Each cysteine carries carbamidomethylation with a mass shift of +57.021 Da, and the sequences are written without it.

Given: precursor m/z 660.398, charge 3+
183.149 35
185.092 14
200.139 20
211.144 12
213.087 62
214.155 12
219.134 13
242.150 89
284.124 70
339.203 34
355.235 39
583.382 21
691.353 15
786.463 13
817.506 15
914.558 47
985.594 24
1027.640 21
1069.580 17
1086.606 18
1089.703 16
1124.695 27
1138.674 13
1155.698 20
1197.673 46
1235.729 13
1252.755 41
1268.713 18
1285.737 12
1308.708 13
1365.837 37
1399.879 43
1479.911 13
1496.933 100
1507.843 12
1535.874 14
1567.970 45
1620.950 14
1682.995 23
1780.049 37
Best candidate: KAPDAPPGRPPLAKPIQLL - 99%
Modified residues: none
Elemental formula: C92H155N25O23
Theoretical neutral mass: 1978.1728 Da
Source protein: Cell division cycle protein 73 (cdc-73, Q9N5U5)
Protein's organism: Caenorhabditis elegans
Measured neutral mass: 1978.172 Da
Specificity: one end was not made by the enzyme
Peaks accounted for: y14 1496.933, int(APD) 284.124, b12 1197.673, y15 1567.970, y13 1399.879, y3-H2O 355.235, y17 1780.049, int(PIQ) 339.203, y16 1682.995, y5 583.382, b2 200.139, b13 1268.713, y10 1089.703, y14-NH3 1479.911

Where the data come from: This one is from Caenorhabditis elegans. Sample conditions: strain: syp-4::ha(ie29); gfp::cosa-1(meIs8); genotype: HA-tagged SYP-4, GFP-tagged COSA-1; material: meiotic nuclei from germline; time: young adult (48 hours after L1); medium: peptone-enriched nematode growth medium with E. coli OP50; treatment: bait: anti-HA antibody (SYP-4::HA); extract: anti-HA immunoprecipitation, in-gel digestion. Protease: chymotrypsin.